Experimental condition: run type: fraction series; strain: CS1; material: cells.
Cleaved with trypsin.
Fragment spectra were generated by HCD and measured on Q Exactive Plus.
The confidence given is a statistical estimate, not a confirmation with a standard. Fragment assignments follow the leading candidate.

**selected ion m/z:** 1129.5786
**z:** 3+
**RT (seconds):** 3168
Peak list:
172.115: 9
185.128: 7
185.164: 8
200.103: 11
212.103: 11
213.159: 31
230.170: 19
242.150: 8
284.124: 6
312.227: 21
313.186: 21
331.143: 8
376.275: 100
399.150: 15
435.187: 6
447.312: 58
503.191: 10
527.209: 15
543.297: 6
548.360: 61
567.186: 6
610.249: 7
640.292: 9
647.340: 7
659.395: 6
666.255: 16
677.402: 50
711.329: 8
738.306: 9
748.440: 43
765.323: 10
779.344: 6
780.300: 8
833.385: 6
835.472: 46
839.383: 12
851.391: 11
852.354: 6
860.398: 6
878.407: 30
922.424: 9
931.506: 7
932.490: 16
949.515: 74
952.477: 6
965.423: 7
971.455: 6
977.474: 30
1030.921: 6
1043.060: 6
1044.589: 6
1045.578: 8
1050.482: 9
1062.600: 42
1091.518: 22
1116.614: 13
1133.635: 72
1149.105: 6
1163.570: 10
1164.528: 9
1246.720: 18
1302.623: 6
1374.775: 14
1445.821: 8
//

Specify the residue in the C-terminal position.
Lysine, written K.

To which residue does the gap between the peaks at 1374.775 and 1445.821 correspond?
A gap of 71.046 fits alanine (A), residue mass 71.037.

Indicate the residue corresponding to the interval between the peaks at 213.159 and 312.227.
Subtraction gives 99.068, which matches the residue mass of valine (V) (99.068).

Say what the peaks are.
376.275 y1
447.312 y2
548.360 y3
677.402 y4
748.440 y5
835.472 y6
949.515 y7
1062.600 y8
1133.635 y9
1246.720 y10
1374.775 y11
1445.821 y12
1043.060 y18^2
213.159 b2
312.227 b3
647.340 b6
878.407 b8
977.474 b9
1091.518 b10
1302.623 b12
659.395 y4-H2O
931.506 y7-H2O
932.490 y7-NH3
1044.589 y8-H2O
1045.578 y8-NH3
1116.614 y9-NH3
860.398 b8-H2O
185.164 a2
185.128 LA internal
200.103 AQ internal
212.103 NP internal
242.150 QL internal
284.124 PDA internal
313.186 QLA internal
331.143 C[Carbamidomethyl]AV internal
399.150 PDAD internal
435.187 VYGD internal
527.209 PDADQ internal
610.249 PNPDAD internal
640.292 PDADQL internal
230.170 intact tag

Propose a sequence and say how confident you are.
1) VLVYGDC[Carbamidomethyl]AVNPNPDADQLAQIALNSAETAK[TMT6plex] (99%)

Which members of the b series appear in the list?
b2, b3, b6, b8, b9, b10 and b12.

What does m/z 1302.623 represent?
The ion observed at m/z 1302.623 is b12. It represents the first 12 residues (VLVYGDCAVNPN), charge 1+.

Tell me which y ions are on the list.
y1, y2, y3, y4, y5, y6, y7, y8, y9, y10, y11, y12 and y18.